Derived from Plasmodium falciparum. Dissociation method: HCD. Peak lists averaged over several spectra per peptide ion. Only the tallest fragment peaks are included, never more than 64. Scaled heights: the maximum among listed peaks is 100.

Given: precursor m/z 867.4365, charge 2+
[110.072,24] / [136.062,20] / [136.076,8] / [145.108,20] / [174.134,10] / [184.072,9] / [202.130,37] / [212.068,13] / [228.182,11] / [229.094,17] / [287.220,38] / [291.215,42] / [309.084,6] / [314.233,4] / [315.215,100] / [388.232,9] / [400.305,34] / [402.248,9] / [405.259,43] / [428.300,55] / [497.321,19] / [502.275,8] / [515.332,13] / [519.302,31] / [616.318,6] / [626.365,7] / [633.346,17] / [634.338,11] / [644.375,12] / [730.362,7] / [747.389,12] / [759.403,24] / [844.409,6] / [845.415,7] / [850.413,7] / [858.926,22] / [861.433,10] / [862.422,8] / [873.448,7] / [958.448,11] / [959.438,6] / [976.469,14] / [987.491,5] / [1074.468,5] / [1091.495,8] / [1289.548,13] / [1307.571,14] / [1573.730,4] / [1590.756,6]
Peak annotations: 291.215 y1 +K(itraq4), 405.259 y2 +N, 519.302 y3 +N, 633.346 y4 +N, 747.389 y5 +N, 861.433 y6 +N, 202.130 b1 +(itraq4)-G, 315.215 b2 +L, 428.300 b3 +I, 515.332 b4 +S, 644.375 b5 +E, 759.403 b6 +D, 873.448 b7 +N, 987.491 b8 +N, 388.232 y2-NH3, 502.275 y3-NH3, 616.318 y4-NH3, 730.362 y5-NH3, 844.409 y6-NH3, 958.448 y7-NH3, 1289.548 y10-NH3, 497.321 b4-H2O, 626.365 b5-H2O, 174.134 a1, 287.220 a2, 400.305 a3, 858.926 p-NH3++, 229.094 internal-NN, 145.108 intact tag, 862.422 y6 M+1, 959.438 y7-NH3 M+1
First choice: (itraq4)-GLISEDNNNNNNK(itraq4)
Estimated confidence: 99%
Other contenders: none in contention
Mods: an iTRAQ 4-plex tag on the N-terminus and an iTRAQ 4-plex tag on K13
Elemental formula: C64[13C]6H116N22[15N]2O27
Backbone bonds with an ion: 12 of 12
Residues the ladder does not order: none